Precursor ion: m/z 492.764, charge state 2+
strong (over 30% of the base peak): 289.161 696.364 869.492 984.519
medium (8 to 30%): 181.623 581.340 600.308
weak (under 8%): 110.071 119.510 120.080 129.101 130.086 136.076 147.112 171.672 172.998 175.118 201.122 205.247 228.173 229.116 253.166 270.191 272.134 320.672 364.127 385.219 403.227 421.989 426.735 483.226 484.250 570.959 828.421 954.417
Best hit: DLRPVDNR
Probability: 0.99
Modifications: none | Monoisotopic mass: 983.5148 Da | Explained intensity: 84% | Bond coverage: 6 of 7 | Protein match: Exosome RNA helicase MTR4 (MTREX, P42285) | Position in protein: 749-756
Marked peaks: y1 (175.12), y2 (289.16), y5 (600.31), y7 (869.49), b2 (229.12), b3 (385.22), b5 (581.34), b6 (696.36), y2-NH3 (272.13), y7-NH3++ (426.74), a2 (201.12), p-NH3++ (484.25), p (984.52), internal-LR (270.19)

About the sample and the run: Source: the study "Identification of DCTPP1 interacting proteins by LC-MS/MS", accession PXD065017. The sample material stems from Homo sapiens. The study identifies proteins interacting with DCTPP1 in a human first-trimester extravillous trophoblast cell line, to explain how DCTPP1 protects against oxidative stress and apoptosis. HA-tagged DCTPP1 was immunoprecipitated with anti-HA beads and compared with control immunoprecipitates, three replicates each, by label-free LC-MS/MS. Sample details: strain: HTR-8/SVneo; material: cell lysate; treatment: anti-HA immunoprecipitation; extract: anti-HA immunoprecipitate, in-gel tryptic digest. Enzymatic digestion was performed using trypsin. Analysis was carried out on Orbitrap Eclipse. Fragment peaks have been charge-reduced to 1+ wherever their charge could be determined.